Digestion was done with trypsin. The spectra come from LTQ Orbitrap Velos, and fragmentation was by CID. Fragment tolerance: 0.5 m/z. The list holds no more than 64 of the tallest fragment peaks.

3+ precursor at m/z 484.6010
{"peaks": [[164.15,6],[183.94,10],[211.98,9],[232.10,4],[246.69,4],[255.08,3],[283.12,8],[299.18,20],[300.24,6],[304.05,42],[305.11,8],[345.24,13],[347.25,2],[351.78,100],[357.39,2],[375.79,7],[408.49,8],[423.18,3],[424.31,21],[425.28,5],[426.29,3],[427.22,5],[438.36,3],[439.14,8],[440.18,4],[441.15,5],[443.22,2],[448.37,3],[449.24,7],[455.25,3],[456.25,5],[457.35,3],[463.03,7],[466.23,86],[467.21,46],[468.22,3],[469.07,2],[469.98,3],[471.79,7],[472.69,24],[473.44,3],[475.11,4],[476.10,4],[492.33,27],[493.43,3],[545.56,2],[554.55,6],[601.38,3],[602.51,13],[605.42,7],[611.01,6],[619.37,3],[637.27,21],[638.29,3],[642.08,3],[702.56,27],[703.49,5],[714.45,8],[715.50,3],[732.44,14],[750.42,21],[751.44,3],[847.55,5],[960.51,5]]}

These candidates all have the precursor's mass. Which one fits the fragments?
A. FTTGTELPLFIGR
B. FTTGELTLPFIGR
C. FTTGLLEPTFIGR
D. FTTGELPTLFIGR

A, peptide FTTGTELPLFIGR. Matched fragment ions of the b and y series: 14 for A, 9 for B, 7 for C and 8 for D.

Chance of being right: 99%
Peak labels: y3 345.24 | y4 492.33 | y5 605.42 | y6 702.56 | y6²⁺ 351.78 | y7²⁺ 408.49 | y8²⁺ 472.69 | y11²⁺ 602.51 | b6 637.27 | b7 750.42 | b7²⁺ 375.79 | b8 847.55 | b8²⁺ 424.31 | b9 960.51 | b7-H2O 732.44 | y4+i 493.43 | b6+i 638.29 | y6+i 703.49 | b7+i 751.44